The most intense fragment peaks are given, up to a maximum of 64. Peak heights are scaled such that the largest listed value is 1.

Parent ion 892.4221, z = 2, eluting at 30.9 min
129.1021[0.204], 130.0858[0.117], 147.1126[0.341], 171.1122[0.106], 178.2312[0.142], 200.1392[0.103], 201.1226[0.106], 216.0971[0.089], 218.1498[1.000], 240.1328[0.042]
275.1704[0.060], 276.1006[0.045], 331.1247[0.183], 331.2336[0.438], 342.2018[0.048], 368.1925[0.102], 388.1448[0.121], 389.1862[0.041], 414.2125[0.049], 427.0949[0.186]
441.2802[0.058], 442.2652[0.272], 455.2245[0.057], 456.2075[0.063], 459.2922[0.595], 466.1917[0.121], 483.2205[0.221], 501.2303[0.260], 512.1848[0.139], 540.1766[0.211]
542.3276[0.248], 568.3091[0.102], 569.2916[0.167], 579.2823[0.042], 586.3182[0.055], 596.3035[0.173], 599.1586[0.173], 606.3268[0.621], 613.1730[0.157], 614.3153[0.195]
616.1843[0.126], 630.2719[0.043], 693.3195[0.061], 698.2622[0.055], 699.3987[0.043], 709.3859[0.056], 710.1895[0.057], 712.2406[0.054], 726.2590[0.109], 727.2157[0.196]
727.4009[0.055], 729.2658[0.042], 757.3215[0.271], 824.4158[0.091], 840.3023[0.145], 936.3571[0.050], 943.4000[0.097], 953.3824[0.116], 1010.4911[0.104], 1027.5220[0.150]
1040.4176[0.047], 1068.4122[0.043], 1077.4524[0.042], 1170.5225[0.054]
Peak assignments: 147.1126 [y1] | 218.1498 [y2] | 331.2336 [y3] | 459.2922 [y4] | 606.3268 [y5] | 757.3215 [y6] | 943.4000 [y7] | 1170.5225 [y9] | 171.1122 [b2] | 501.2303 [b5] | 614.3153 [b6] | 727.4009 [b7] | 1027.5220 [b9] | 129.1021 [y1-H2O] | 130.0858 [y1-NH3] | 200.1392 [y2-H2O] | 201.1226 [y2-NH3] | 441.2802 [y4-H2O] | 442.2652 [y4-NH3] | 542.3276 [y5-CH4SO] | 693.3195 [y6-CH4SO] | 1040.4176 [y8-NH3] | 240.1328 [b3-H2O] | 368.1925 [b4-H2O] | 483.2205 [b5-H2O] | 596.3035 [b6-H2O] | 709.3859 [b7-H2O] | 824.4158 [b8-NH3] | 1010.4911 [b9-NH3] | 586.3182 [a6] | 699.3987 [a7] | 216.0971 [int SQ] | 276.1006 [int M(ox)Q] | 331.1247 [int SQD] | 342.2018 [int DLL] | 388.1448 [int GSQD] | 389.1862 [int M(ox)QI] | 414.2125 [int LNW] | 427.0949 [int C(triox)M(ox)Q] | 540.1766 [int C(triox)M(ox)QI] | 599.1586 [int NWC(triox)M(ox)] | 613.1730 [int WC(triox)M(ox)Q]
Possible sequences: {"LGSQDLLNWC(triox)M(ox)QIAK": "very likely"}
Monoisotopic mass: 1782.8281 Da; Intensity explained: 79%; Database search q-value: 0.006; Order taken from the database: L1-G2, S3-D5

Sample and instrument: The biological material was derived from Homo sapiens. The proteins were cleaved with trypsin. Spectra were recorded on Orbitrap Fusion using HCD fragmentation.